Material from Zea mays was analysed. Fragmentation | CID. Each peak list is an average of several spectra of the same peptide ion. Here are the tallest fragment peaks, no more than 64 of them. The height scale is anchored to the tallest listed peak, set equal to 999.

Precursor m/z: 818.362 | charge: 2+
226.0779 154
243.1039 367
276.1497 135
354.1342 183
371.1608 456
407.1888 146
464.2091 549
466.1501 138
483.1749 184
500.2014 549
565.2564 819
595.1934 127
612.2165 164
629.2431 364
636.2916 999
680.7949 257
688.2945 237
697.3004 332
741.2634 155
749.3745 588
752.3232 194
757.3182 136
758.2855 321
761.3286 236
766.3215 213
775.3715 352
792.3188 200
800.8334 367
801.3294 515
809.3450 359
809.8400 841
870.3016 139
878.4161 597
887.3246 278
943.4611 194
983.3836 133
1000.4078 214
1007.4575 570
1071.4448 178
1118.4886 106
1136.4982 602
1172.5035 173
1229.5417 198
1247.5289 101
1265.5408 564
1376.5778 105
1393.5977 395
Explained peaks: y2 276.1497; y3 407.1888; y4 464.2091; y5 565.2564; y6 636.2916; y7 749.3745; y8 878.4161; y9 1007.4575; y10 1136.4982; y11 1265.5408; y12 1393.5977; y12^2 697.3004; y13^2 761.3286; b2 243.1039; b3 371.1608; b4 500.2014; b5 629.2431; b6 758.2855; b7 887.3246; b8 1000.4078; b9 1071.4448; b10 1172.5035; y10-H2O 1118.4886; y11-H2O 1247.5289; y12-NH3 1376.5778; y12-H2O^2 688.2945; y13-H2O^2 752.3232; b2-NH3 226.0779; b3-NH3 354.1342; b4-NH3 483.1749; b5-NH3 612.2165; b6-NH3 741.2634; b7-NH3 870.3016; b8-NH3 983.3836; p-H2O^2 809.3450; p-NH3^2 809.8400
Ranking:
1. NQQEEEELATGMEK: near certain, 99%
Mods: none; Molecular formula: C65H106N18O29S; Cleavages seen: 12 of 13; Residues whose order the peaks leave open: E13-K14